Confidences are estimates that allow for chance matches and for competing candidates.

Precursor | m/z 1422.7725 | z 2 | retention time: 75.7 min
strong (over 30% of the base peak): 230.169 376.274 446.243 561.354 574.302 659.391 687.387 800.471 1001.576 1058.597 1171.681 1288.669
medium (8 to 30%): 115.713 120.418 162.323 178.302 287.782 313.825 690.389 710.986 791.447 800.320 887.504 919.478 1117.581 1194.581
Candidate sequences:
* (+229.16)-SEQLLSTQGDASQVIGPLTEGQK(+229.16) (prob. 99%)
Mods: a TMT 6/10/11-plex tag on the N-terminus and a TMT 6/10/11-plex tag on K23
Mass error: +0.8 ppm
Explained intensity: 81%
Bonds covered: 13 of 22
From protein: Conserved oligomeric Golgi complex subunit 5 (Cog5, Q8C0L8)
Order taken from the database: S1-E2, T7-D10, A11-V14, P17-L18, G21-Q22
Peak identities: 376.274: y1; 561.354: y3; 690.389: y4; 791.447: y5; 1001.576: y7; 1058.597: y8; 1171.681: y9; 446.243: b2; 574.302: b3; 687.387: b4; 800.471: b5; 887.504: b6; 1288.669: b10; 659.391: a4; 230.169: intact tag

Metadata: Species in the dataset: Homo sapiens and Mus musculus. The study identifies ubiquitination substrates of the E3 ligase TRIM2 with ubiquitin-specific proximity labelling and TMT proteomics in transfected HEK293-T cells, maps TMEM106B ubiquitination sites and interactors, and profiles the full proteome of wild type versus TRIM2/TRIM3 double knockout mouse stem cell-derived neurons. Conditions of this sample: method: TMT isobaric labelling, high pH reversed-phase fractionation, nanoLC-MS/MS DDA; fraction: fraction 11. Enzyme used for proteolysis: trypsin. Fragmentation technique: HCD.